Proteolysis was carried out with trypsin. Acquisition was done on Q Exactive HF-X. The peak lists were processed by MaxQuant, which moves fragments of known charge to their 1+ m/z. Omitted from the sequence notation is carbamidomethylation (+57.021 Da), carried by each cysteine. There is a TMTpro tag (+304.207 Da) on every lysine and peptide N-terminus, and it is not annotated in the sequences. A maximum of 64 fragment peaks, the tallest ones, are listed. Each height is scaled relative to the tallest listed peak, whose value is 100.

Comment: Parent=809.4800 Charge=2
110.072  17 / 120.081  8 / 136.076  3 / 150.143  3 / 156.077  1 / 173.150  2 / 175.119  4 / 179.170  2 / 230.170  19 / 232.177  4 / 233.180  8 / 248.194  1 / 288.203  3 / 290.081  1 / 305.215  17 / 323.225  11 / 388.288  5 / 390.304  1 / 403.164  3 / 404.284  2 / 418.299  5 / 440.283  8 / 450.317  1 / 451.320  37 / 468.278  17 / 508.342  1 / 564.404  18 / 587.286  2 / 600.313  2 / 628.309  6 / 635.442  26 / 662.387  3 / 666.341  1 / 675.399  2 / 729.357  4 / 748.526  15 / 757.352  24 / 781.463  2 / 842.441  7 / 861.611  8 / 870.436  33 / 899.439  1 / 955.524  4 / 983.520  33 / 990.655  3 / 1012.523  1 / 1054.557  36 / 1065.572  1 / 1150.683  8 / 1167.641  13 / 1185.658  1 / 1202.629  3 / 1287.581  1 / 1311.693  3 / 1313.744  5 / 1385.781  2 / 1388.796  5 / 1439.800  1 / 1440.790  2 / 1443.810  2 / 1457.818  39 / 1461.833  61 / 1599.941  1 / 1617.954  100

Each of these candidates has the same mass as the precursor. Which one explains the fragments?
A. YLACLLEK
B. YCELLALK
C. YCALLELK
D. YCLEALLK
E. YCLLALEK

Option B: YCELLALK.

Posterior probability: 99%
Fragment ions: 1617.954 is parent+; 451.320 is y1+; 1054.557 is b6+; 870.436 is b4+; 983.520 is b5+; 635.442 is y3+; 757.352 is b3+; 564.404 is y2+; 305.215 is whole tag; 468.278 is b1+; 748.526 is y4+; 1167.641 is b7+; 1150.683 is y7+; 861.611 is y5+; 440.283 is a1+; 842.441 is a4+; 628.309 is b2+; 955.524 is a5+; 729.357 is a3+; 136.076 is imm Y; 403.164 is internal CEL; 990.655 is y6+; 600.313 is a2+; 290.081 is internal CE